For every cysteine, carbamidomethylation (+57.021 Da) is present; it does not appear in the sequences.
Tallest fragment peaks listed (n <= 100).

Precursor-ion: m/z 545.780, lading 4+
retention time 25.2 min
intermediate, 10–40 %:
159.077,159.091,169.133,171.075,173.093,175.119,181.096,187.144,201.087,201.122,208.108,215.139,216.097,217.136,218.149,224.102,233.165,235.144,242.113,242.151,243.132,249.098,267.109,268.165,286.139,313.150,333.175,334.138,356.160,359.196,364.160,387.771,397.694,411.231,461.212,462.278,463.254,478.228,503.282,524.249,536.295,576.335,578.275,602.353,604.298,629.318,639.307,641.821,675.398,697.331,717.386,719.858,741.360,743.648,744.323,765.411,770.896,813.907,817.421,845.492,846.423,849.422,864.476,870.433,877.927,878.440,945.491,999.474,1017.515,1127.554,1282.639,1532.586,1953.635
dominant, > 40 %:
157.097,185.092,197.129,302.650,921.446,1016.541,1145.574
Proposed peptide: AAVPSGASTGVHEAVELRDADK
Confidence: 0.99
Formula: C91H150N28O34 | Monoisotopic mass: 2179.0869 Da | Protein: Enolase (EmuJ_000514200, A0A068Y6F2) | Order not fixed by the main ion series: A1-V3, S8-T9, G10-V11, R18-D19, A20-D21
Interpreted peaks: y3 333.175, y5 604.298, y5^2+ 302.650, y6 717.386, y6^2+ 359.196, y7 846.423, y8 945.491, y9 1016.541, y10 1145.574, y11 1282.639, y11^2+ 641.821, y13^2+ 719.858, y15^2+ 813.907, y16^2+ 849.422, y17^2+ 877.927, y18^2+ 921.446, b3 242.151, b21^2+ 1017.515, y10-18 1127.554, int SGA 216.097, int PSG-18 224.102, int PSG 242.113, int AVP 268.165, int PSGA 313.150

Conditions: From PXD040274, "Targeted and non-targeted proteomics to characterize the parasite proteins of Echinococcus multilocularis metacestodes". Species sampled: Echinococcus multilocularis. Recorded for this sample: material: metacestode vesicle tissue; method: nanoLC C18, Q Exactive, data-dependent label-free. Enzyme: trypsin. MS/MS fragmentation: HCD.